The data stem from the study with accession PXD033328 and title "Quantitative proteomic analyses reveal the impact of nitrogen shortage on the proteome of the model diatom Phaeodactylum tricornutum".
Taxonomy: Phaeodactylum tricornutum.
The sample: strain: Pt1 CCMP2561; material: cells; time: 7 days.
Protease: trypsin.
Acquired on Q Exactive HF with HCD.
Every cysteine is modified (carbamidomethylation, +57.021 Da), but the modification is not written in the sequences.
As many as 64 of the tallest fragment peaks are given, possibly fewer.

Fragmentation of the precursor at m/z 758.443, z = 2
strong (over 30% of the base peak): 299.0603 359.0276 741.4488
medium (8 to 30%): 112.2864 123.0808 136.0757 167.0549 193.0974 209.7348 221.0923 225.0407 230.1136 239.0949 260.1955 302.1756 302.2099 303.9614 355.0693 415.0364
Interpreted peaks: y2+ +IK (260.1955), y7+ (741.4488), b2+ +GY (221.0923), a2+ (193.0974), imm. Y (136.0757)
Candidates, best first: {"GYVTQIIGPVLDIK": "tentative, 60%"}
Neutral mass: 1514.871 Da